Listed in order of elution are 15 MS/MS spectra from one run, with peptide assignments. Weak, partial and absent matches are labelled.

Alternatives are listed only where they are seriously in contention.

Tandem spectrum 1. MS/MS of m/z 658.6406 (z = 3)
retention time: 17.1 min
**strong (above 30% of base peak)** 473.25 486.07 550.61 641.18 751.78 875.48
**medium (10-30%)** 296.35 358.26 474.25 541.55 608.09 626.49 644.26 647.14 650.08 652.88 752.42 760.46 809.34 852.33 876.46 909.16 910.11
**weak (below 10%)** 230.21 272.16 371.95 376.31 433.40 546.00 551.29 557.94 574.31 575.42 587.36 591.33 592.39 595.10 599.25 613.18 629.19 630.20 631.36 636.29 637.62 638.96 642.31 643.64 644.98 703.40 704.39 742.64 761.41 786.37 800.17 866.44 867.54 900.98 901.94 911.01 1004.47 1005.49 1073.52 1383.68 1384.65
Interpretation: (+229.16)-QN(+0.98)GTEDESYEYRPR (0.98)
Modifications: a TMT 6/10/11-plex tag on the N-terminus and deamidation on N2 | Mass error: +1.7 ppm | Source protein: Protein furry homolog-like (FRYL, O94915) | Location: 85-98
Matched peaks: y2 (272.16); y4 (591.33); y4²⁺ (296.35); y7²⁺ (486.07); y8²⁺ (550.61); y9²⁺ (608.09); y12²⁺ (751.78); y13²⁺ (809.34); b1 (358.26); b2 (473.25); b4 (631.36); b5 (760.46); b6 (875.48); b7 (1004.47); b10 (1383.68); b12²⁺ (852.33); y4-NH3 (574.31); y5-NH3 (703.40); y6-NH3 (866.44); y8-H2O²⁺ (541.55); b8-H2O (1073.52); precursor-H2O³⁺ (652.88); b2 13C (474.25); b6 13C (876.46)

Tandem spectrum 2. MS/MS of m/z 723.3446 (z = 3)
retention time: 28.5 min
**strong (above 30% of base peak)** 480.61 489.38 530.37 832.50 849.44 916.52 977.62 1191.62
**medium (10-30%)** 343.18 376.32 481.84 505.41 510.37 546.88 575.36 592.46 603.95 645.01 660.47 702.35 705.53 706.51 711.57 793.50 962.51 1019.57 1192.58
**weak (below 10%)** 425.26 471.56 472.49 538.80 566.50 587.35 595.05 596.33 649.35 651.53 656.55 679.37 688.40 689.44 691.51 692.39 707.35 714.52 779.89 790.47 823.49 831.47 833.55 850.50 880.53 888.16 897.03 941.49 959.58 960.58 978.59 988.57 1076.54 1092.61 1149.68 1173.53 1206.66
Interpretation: (+229.16)-GDC(+57.02)SAELGGDPSSNSEK(+229.16) (0.99)
Modifications: a TMT 6/10/11-plex tag on the N-terminus, carbamidomethylation on C3 and a TMT 6/10/11-plex tag on K17 | Mass error: +0.7 ppm | Source protein: Zinc finger protein Rlf (RLF, Q13129) | Location: 1225-1241
Matched peaks: y1 (376.32); y2 (505.41); y3 (592.46); y4 (706.51); y5 (793.50); y6 (880.53); y7 (977.62); y7²⁺ (489.38); y8 (1092.61); y8²⁺ (546.88); y9 (1149.68); y10 (1206.66); y10²⁺ (603.95); y11²⁺ (660.47); y16²⁺ (941.49); b4 (649.35); b6 (849.44); b7 (962.51); b8 (1019.57); b8²⁺ (510.37); b9 (1076.54); b9²⁺ (538.80); b10 (1191.62); b10²⁺ (596.33); b11²⁺ (645.01); b15²⁺ (832.50); b16²⁺ (897.03); y7-H2O (959.58); y7-NH3 (960.58); b5-H2O (702.35); b6-H2O (831.47); b10-H2O²⁺ (587.35); b12-H2O²⁺ (679.37); b14-H2O²⁺ (779.89); b15-H2O²⁺ (823.49); a5 (692.39); y9²⁺ or y3-NH3 (575.36); b12²⁺ or y4-H2O (688.40); y4 13C (707.35); b6 13C (850.50); y7 13C (978.59); b10 13C (1192.58)

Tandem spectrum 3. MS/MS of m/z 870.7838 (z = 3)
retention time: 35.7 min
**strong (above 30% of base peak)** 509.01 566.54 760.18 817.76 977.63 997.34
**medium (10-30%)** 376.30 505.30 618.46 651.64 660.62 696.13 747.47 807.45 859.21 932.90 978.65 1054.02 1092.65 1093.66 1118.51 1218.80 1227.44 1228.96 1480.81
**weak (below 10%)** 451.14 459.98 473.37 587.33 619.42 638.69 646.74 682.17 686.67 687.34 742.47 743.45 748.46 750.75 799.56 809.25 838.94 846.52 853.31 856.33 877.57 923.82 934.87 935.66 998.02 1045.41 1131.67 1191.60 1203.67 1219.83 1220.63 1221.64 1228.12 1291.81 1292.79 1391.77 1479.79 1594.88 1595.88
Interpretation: (+229.16)-K(+229.16)QGEDN(+0.98)STAQDTEELEK(+229.16) (0.95)
Modifications: a TMT 6/10/11-plex tag on the N-terminus, a TMT 6/10/11-plex tag on K1, deamidation on N6 and a TMT 6/10/11-plex tag on K17 | Mass error: +0.7 ppm | Source protein: Protein LYRIC (MTDH, Q86UE4) | Location: 451-467
Matched peaks: y1 (376.30); y2 (505.30); y3 (618.46); y4 (747.47); y6 (977.63); y7 (1092.65); y8 (1220.63); y9 (1291.81); y11 (1479.79); y12 (1594.88); b1 (587.33); b5²⁺ (509.01); b6 (1131.67); b6²⁺ (566.54); b7 (1218.80); b8²⁺ (660.62); b9²⁺ (696.13); b10²⁺ (760.18); b11²⁺ (817.76); b13²⁺ (932.90); b14²⁺ (997.34); b16²⁺ (1118.51); y8-NH3 (1203.67); y13-H2O²⁺ (846.52); b8-H2O²⁺ (651.64); b12-H2O²⁺ (859.21); y3 13C (619.42); y4 13C (748.46); y6 13C (978.65); b7 13C (1219.83)

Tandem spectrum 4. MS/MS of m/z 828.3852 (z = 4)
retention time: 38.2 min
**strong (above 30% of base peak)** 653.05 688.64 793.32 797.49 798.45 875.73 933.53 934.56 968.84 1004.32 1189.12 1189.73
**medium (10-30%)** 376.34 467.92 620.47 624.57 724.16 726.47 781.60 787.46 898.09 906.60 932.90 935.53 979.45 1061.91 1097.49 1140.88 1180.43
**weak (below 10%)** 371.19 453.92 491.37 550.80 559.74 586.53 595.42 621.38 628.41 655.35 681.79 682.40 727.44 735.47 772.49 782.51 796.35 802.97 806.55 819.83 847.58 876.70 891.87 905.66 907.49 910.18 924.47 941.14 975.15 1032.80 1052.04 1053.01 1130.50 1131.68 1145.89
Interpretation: (+229.16)-DFYAAHPSADAAN(+0.98)GSNEDRGEVADEDK(+229.16) (0.90); else (+229.16)-DFYAAHPSADAANGSN(+0.98)EDRGEVADEDK(+229.16) (0.05)
Modifications: a TMT 6/10/11-plex tag on the N-terminus, deamidation on N13 and a TMT 6/10/11-plex tag on K27 | Mass error: +1.6 ppm | Source protein: Polycomb complex protein BMI-1 (BMI1, P35226) | Location: 96-122
Matched peaks for the leading candidate: y1 (376.34); y2 (491.37); y3 (620.47); y4 (735.47); y5 (806.55); y6 (905.66); y9²⁺ (624.57); y14²⁺ (875.73); y15²⁺ (932.90); y16²⁺ (968.84); y17²⁺ (1004.32); y18²⁺ (1061.91); y19²⁺ (1097.49); y20²⁺ (1140.88); y21²⁺ (1189.12); y21³⁺ (793.32); b3 (655.35); b4 (726.47); b5 (797.49); b6 (934.56); b6²⁺ (467.92); b9²⁺ (595.42); b10²⁺ (653.05); b11²⁺ (688.64); b12²⁺ (724.16); b13²⁺ (781.60); b17²⁺ (975.15); b18²⁺ (1032.80); b24³⁺ (898.09); b26³⁺ (979.45); y20-H2O²⁺ (1131.68); b13-H2O²⁺ (772.49); a6 (906.60); y3 13C (621.38); b4 13C (727.44); b5 13C (798.45); b6 13C (935.53)

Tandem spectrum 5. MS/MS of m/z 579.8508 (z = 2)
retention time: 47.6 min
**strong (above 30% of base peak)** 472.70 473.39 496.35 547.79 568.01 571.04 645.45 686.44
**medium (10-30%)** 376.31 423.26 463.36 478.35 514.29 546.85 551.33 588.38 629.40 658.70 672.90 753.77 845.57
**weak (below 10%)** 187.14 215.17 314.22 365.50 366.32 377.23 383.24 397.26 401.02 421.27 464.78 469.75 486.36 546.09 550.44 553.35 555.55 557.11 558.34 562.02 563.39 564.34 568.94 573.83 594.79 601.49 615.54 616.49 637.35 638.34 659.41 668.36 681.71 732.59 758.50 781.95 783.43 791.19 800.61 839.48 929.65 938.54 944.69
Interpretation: TIVSIGDPK(+229.16) (0.99)
Modifications: a TMT 6/10/11-plex tag on K9 | Mass error: +1.0 ppm | Source protein: Serine/threonine-protein kinase PAK 2 (PAK2, Q13177) | Location: 238-246
Matched peaks: y1 (376.31); y2 (473.39); y3 (588.38); y4 (645.45); y5 (758.50); y6 (845.57); y6²⁺ (423.26); y7 (944.69); y7²⁺ (472.70); b2 (215.17); b3 (314.22); b5 (514.29); b7 (686.44); b8 (783.43); b4-H2O (383.24); b5-H2O (496.35); b6-H2O (553.35); b7-H2O (668.36); a2 (187.14); a5 (486.36); precursor-H2O²⁺ (571.04); y1 13C (377.23)

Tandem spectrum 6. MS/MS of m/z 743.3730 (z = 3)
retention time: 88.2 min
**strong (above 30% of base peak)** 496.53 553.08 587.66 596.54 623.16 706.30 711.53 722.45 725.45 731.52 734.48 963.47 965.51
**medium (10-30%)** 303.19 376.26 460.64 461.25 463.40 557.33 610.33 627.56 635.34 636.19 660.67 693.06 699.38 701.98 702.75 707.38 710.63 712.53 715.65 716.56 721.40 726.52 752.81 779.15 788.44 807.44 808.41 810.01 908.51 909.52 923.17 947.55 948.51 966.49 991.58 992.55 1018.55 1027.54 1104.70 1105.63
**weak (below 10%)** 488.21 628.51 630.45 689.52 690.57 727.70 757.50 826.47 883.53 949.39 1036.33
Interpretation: (+229.16)-NNIADYALSAGTTAM(+15.99)NAQR selected as M+1 (0.95)
Modifications: a TMT 6/10/11-plex tag on the N-terminus and oxidation on M15 | Source protein: Midasin (MDN1, Q9NU22) | Location: 1720-1738
Matched peaks: y2 (303.19); y4 (488.21); y5 (635.34); y6 (706.30); y7 (807.44); y8 (908.51); y9 (965.51); y10 (1036.33); b5 (757.50); b7 (991.58); b7²⁺ (496.53); b8 (1104.70); b9²⁺ (596.54); b11²⁺ (660.67); b9-H2O²⁺ (587.66); b10-H2O²⁺ (623.16); y5 13C (636.19); y7 13C (808.41); b7 13C (992.55)

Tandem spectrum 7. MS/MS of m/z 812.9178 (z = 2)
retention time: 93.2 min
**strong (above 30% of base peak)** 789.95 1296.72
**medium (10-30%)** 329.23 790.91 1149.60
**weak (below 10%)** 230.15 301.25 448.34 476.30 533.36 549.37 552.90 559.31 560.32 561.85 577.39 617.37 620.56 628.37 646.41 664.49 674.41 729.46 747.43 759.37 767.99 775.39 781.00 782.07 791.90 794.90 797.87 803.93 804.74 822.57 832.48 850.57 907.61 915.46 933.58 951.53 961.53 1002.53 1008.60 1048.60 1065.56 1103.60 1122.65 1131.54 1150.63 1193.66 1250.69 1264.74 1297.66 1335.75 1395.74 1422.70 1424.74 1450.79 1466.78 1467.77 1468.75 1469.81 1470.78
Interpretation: (+229.16)-VFTSWTGGGAAAS(+27.99)R (0.85); else other (0.15)
Modifications: a TMT 6/10/11-plex tag on the N-terminus and formylation on S13 | Mass error: +0.1 ppm | Source protein: Protease 1 (P15636) | Location: 435-448
Matched peaks: y6 (560.32); y8 (674.41); y9 (775.39); y10 (961.53); y11 (1048.60); y12 (1149.60); y13 (1296.72); b1 (329.23); b2 (476.30); b3 (577.39); b4 (664.49); b5 (850.57); b6 (951.53); b7 (1008.60); b9 (1122.65); b10 (1193.66); b11 (1264.74); b12 (1335.75); b13 (1450.79); b4-H2O (646.41); b5-H2O (832.48); b6-H2O (933.58); a1 (301.25); a2 (448.34); a5 (822.57); precursor-H2O²⁺ (803.93); y12 13C (1150.63); y13 13C (1297.66)

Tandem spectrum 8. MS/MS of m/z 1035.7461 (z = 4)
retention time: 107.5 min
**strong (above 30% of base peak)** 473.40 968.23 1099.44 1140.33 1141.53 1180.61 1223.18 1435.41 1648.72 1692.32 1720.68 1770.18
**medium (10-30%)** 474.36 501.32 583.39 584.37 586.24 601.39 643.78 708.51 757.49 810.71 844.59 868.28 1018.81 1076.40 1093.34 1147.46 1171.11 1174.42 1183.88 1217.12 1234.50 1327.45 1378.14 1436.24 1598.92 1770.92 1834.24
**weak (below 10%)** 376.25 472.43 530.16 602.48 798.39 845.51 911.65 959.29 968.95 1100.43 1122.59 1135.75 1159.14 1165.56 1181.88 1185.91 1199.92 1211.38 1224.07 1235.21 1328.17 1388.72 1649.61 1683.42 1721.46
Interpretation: (+229.16)-RTEEQQGLDEGFDSLTDQ(+0.98)STGETDPDDVSGVQPK(+229.16) (0.65); else (+229.16)-RTEEQ(+0.98)QGLDEGFDSLTDQSTGETDPDDVSGVQPK(+229.16) (0.10); else (+229.16)-RTEEQQ(+0.98)GLDEGFDSLTDQSTGETDPDDVSGVQPK(+229.16) (0.10); else (+229.16)-RTEEQQGLDEGFDSLTDQSTGETDPDDVSGVQPK(+229.16) selected as M+1 (0.10)
Source protein: Zinc finger protein 654 (ZNF654, Q8IZM8) | Location: 488-521
Matched peaks for the leading candidate: y1 (376.25); y2 (473.40); y3 (601.39); y5 (757.49); y6 (844.59); y7²⁺ (472.43); b6²⁺ (501.32); b9²⁺ (643.78); b10²⁺ (708.51); b12²⁺ (810.71); b13²⁺ (868.28); b14²⁺ (911.65); b15²⁺ (968.23); b16²⁺ (1018.81); b17²⁺ (1076.40); b18²⁺ (1140.33); b20²⁺ (1234.50); b23²⁺ (1378.14); b24²⁺ (1435.41); b28²⁺ (1648.72); b29²⁺ (1692.32); b30²⁺ (1720.68); b31²⁺ (1770.18); b32²⁺ (1834.24); y3-H2O (583.39); y3-NH3 (584.37); b29-H2O²⁺ (1683.42); y2 13C (474.36); y3 13C (602.48); y6 13C (845.51)

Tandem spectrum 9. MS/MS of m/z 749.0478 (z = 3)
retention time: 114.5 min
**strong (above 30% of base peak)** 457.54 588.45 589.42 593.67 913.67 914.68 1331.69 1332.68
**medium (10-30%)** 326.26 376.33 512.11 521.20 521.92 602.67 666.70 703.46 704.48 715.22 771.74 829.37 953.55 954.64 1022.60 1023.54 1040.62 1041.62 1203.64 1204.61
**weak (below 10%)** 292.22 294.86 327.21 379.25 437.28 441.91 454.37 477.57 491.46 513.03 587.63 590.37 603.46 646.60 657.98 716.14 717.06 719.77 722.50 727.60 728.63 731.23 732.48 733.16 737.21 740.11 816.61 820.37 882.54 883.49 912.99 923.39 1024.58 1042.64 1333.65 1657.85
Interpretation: (+229.16)-ISC(+57.02)YEASYQPLDPDK(+229.16) selected as M+1 (0.95)
Modifications: a TMT 6/10/11-plex tag on the N-terminus, carbamidomethylation on C3 and a TMT 6/10/11-plex tag on K15 | Source protein: 6-phosphofructo-2-kinase/fructose-2,6-bisphosphatase 3 (PFKFB3, Q16875) | Location: 191-205
Matched peaks: y1 (376.33); y2 (491.46); y3 (588.45); y3²⁺ (294.86); y4 (703.46); y5 (816.61); y6 (913.67); y6²⁺ (457.54); y7 (1041.62); y8 (1204.61); y9²⁺ (646.60); b5 (882.54); b6 (953.55); b6²⁺ (477.57); b7 (1040.62); b8 (1203.64); b9 (1331.69); b9²⁺ (666.70); b10²⁺ (715.22); b11²⁺ (771.74); b12²⁺ (829.37); b7-H2O (1022.60); b7²⁺ or y7²⁺ (521.20); b8²⁺ or y8²⁺ (602.67); y3 13C (589.42); y4 13C (704.48); b5 13C (883.49); y7 13C (1042.64)

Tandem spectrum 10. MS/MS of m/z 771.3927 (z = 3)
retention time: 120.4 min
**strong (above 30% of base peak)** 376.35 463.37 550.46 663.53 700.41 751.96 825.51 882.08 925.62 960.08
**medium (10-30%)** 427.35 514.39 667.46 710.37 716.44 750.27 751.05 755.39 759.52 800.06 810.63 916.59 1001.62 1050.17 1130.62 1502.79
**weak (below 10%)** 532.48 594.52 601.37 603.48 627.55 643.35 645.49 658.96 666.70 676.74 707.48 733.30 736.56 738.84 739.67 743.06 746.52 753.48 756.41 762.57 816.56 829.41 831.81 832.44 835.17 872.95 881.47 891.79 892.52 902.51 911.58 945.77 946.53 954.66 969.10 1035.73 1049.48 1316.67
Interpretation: (+229.16)-ELEN(+0.98)GEVEGEDAFLSSK(+229.16) (0.95)
Modifications: a TMT 6/10/11-plex tag on the N-terminus, deamidation on N4 and a TMT 6/10/11-plex tag on K17 | Mass error: +3.9 ppm | Source protein: Leucine zipper protein 1 (LUZP1, Q86V48) | Location: 352-368
Matched peaks: y1 (376.35); y2 (463.37); y3 (550.46); y4 (663.53); y5 (810.63); b3 (601.37); b6 (902.51); b7 (1001.62); b8 (1130.62); b9²⁺ (594.52); b10 (1316.67); b10²⁺ (658.96); b12 (1502.79); b12²⁺ (751.96); b13²⁺ (825.51); b14²⁺ (882.08); b15²⁺ (925.62); y3-H2O (532.48); y4-H2O (645.49); b5-H2O (755.39); b11-H2O²⁺ (707.48); b12-H2O²⁺ (743.06); b13-H2O²⁺ (816.56); b15-H2O²⁺ (916.59); b16-H2O²⁺ (960.08); b4 or b11²⁺ (716.44)

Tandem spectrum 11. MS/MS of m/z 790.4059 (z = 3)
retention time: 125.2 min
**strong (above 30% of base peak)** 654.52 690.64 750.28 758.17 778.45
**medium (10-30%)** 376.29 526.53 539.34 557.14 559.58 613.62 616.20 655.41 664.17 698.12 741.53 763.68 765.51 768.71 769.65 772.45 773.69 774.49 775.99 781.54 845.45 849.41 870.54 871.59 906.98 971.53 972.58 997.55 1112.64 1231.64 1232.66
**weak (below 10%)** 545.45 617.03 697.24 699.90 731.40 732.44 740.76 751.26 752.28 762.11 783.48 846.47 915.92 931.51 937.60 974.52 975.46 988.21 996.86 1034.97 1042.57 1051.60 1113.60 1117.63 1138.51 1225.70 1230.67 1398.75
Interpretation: (+229.16)-M(+15.99)ATYLTGELTATSEDYK(+229.16) selected as M+1 (0.99)
Modifications: a TMT 6/10/11-plex tag on the N-terminus, oxidation on M1 and a TMT 6/10/11-plex tag on K17 | Source protein: Biogenesis of lysosome-related organelles complex 1 subunit 2 (BLOC1S2, Q6QNY1) | Location: 48-64
Matched peaks: y1 (376.29); y2 (539.34); y3 (654.52); y4 (783.48); y5 (870.54); y6 (971.53); y7 (1042.57); y12²⁺ (772.45); b8 (1112.64); b8²⁺ (557.14); b9 (1225.70); b9²⁺ (613.62); b10²⁺ (664.17); b12²⁺ (750.28); b15²⁺ (915.92); b11-H2O²⁺ (690.64); y16²⁺ or b16²⁺ (996.86); y5 13C (871.59); y6 13C (972.58); b8 13C (1113.60)

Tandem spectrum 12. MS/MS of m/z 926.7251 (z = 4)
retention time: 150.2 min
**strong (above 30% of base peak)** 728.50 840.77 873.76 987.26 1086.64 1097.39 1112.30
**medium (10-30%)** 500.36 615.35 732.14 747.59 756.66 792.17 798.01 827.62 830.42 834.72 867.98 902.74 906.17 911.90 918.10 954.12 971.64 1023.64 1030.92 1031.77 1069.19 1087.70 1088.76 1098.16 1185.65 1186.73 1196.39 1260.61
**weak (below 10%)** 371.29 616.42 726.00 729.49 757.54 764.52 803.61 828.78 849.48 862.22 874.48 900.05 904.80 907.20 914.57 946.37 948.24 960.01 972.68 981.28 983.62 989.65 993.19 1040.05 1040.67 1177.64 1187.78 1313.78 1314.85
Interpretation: (+229.16)-IEIHEQEAILHNFSSTNPTQVN(+0.98)GSVIDEPVR (0.95)
Modifications: a TMT 6/10/11-plex tag on the N-terminus and deamidation on N22 | Mass error: +0.6 ppm | Source protein: Proliferation marker protein Ki-67 (MKI67, P46013) | Location: 51-81
Matched peaks: y3 (371.29); y4 (500.36); y5 (615.35); y6 (728.50); y7 (827.62); y8 (914.57); y9 (971.64); y10 (1086.64); y11 (1185.65); y12 (1313.78); y14²⁺ (756.66); b13²⁺ (902.74); b15²⁺ (989.65); b16²⁺ (1040.05); b17²⁺ (1097.39); b17³⁺ (732.14); b19²⁺ (1196.39); b19³⁺ (798.01); b20²⁺ (1260.61); b20³⁺ (840.77); b21³⁺ (873.76); b22³⁺ (911.90); b24³⁺ (960.01); b25³⁺ (993.19); b27³⁺ (1069.19); b28³⁺ (1112.30); b30³⁺ (1177.64); b26³⁺ or b16-H2O²⁺ (1030.92); y5 13C (616.42); y6 13C (729.49); y9 13C (972.68); y10 13C (1087.70); y11 13C (1186.73); y12 13C (1314.85)

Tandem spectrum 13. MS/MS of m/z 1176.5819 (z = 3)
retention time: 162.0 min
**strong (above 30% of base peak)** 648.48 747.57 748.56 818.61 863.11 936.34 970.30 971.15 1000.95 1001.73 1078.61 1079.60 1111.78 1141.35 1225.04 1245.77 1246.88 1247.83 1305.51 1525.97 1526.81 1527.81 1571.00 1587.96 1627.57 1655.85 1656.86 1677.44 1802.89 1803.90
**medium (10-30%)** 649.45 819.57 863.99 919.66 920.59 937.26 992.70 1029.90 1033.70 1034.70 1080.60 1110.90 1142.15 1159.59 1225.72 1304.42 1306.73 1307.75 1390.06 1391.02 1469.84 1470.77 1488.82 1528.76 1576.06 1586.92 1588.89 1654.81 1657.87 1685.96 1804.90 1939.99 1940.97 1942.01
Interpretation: (+229.16)-FVTAVATGGPDN(+0.98)QVHFEGYQVSNQC(+57.02)MALVR selected as M+2 (0.45); else (+229.16)-FVTAVATGGPDNQ(+0.98)VHFEGYQVSNQC(+57.02)MALVR selected as M+2 (0.25); else (+229.16)-FVTAVATGGPDNQVHFEGYQVSN(+0.98)QC(+57.02)MALVR selected as M+2 (0.10); else (+229.16)-FVTAVATGGPDNQVHFEGYQVSNQ(+0.98)C(+57.02)MALVR selected as M+2 (0.05); else other (0.15)
Source protein: Nuclear protein localization protein 4 homolog (NPLOC4, Q8TAT6) | Location: 367-396
Matched peaks for the leading candidate: y9 (1078.61); y14 (1654.81); y16²⁺ (970.30); y19²⁺ (1141.35); y23²⁺ (1304.42); b4 (648.48); b5 (747.57); b6 (818.61); b7 (919.66); b9 (1033.70); b11 (1245.77); b13 (1488.82); b14 (1587.96); b15²⁺ (863.11); b16²⁺ (936.34); b17²⁺ (1000.95); b18²⁺ (1029.90); b21²⁺ (1225.04); y10-H2O (1159.59); b4 13C (649.45); b14 13C (1588.89)

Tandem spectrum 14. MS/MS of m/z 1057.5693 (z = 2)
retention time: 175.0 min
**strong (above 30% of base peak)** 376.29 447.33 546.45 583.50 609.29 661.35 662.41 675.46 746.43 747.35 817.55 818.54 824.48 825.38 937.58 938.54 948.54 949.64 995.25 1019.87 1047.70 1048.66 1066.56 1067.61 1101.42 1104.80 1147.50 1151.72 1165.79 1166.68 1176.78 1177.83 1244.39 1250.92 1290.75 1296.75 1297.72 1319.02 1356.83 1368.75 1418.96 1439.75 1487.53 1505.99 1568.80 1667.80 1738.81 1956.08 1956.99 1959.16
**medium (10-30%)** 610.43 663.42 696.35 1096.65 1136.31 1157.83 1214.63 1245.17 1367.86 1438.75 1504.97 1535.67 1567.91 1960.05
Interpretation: (+229.16)-SYESQIEVMAAEVAK(+229.16) selected as M+1 (0.98)
Modifications: a TMT 6/10/11-plex tag on the N-terminus and a TMT 6/10/11-plex tag on K15 | Source protein: Structural maintenance of chromosomes protein 2 (SMC2, O95347) | Location: 849-863
Matched peaks: y1 (376.29); y2 (447.33); y3 (546.45); y4 (675.46); y5 (746.43); y6 (817.55); y7 (948.54); y8 (1047.70); y9 (1176.78); y12 (1504.97); b3 (609.29); b4 (696.35); b5 (824.48); b6 (937.58); b7 (1066.56); b8 (1165.79); b9 (1296.75); b10 (1367.86); b11 (1438.75); b12 (1567.91); b3 13C (610.43); y5 13C (747.35); y6 13C (818.54); y7 13C (949.64); b8 13C (1166.68); y9 13C (1177.83)

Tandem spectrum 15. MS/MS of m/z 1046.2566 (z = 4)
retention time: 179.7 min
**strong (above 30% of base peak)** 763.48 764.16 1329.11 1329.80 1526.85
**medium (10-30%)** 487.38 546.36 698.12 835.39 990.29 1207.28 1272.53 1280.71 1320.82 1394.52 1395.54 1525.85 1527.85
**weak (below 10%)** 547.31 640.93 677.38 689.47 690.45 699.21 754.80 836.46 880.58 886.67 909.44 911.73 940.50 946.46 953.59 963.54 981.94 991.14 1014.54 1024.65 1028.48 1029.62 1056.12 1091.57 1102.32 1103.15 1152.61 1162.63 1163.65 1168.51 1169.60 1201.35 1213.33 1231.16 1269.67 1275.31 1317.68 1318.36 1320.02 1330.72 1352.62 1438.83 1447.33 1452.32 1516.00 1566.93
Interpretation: (+229.16)-VSAPPGTNAQQNMPPQMMGGPIQASAEVAQQGTMWQGR selected as M+1 (0.85); else other (0.15)
Modifications: a TMT 6/10/11-plex tag on the N-terminus | Source protein: AT-rich interactive domain-containing protein 1A (ARID1A, O14497) | Location: 1464-1501
Matched peaks: y4 (546.36); y5 (677.38); y7 (835.39); y8 (963.54); y9 (1091.57); y10 (1162.63); y21²⁺ (1102.32); y25²⁺ (1329.11); y26²⁺ (1394.52); b3 (487.38); b8 (953.59); b9 (1024.65); b11 (1280.71); b12²⁺ (698.12); b13 (1525.85); b13²⁺ (763.48); b17²⁺ (990.29); y8-NH3 (946.46); b23-H2O²⁺ (1272.53); y4 13C (547.31); y7 13C (836.46); b13 13C (1526.85)

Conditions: The sample was taken from Homo sapiens. The sample: run type: fraction series; strain: Jurkat; material: cells; health: T-cell acute lymphoblastic leukemia cell line; time: 4 hours; tmt channels: vehicle (DMSO) x3, ALV1 1 µM, ALV2 1 µM; fraction: 11. Cleaved with trypsin. These are CID spectra acquired on Orbitrap Fusion Lumos. MS2 resolution: low (0.5 m/z tolerance).